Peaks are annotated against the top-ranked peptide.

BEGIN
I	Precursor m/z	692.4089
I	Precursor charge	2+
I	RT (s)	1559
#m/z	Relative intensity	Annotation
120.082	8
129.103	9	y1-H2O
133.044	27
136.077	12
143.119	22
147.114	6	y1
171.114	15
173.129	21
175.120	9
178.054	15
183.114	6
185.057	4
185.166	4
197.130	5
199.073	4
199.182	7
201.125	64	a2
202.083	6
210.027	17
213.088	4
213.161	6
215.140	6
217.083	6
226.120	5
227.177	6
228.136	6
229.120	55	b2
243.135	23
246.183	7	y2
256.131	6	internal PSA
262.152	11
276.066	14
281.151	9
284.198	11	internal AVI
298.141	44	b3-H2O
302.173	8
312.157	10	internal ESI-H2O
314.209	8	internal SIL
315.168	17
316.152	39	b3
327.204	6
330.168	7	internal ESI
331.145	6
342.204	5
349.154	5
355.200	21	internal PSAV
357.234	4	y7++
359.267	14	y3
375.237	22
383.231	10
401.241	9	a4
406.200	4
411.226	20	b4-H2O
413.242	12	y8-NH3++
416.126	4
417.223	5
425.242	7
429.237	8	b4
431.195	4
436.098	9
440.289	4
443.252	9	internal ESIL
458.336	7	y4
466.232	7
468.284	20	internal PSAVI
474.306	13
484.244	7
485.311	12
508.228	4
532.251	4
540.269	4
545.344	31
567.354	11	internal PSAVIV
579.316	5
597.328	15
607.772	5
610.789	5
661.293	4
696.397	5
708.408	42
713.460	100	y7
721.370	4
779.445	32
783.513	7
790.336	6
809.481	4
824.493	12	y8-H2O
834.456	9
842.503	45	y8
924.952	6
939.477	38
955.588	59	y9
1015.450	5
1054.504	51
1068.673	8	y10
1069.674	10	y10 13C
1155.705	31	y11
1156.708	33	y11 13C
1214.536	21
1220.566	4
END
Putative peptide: VESILEPSAVIVK (very high)
Mods: none | Monoisotopic mass: 1382.8021 Da | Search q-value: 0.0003 | Source protein: Hypothetical (Diheme) protein (KsCSTR_07890, Q1PZE6) | Location: 222-234 | Neutral mass: 1382.803 Da | Termini: one end was not made by the enzyme | Residues the ladder does not order: V1-E2, P7-A9

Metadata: Species: Candidatus Kuenenia stuttgartensis. Conditions of this sample: run type: fraction series; strain: CSTR1; material: cell extract; extract: size exclusion fraction F3 (0.5 mL); fraction: F3. Proteolysis: trypsin. Note that the data were acquired on Orbitrap Fusion with HCD fragmentation.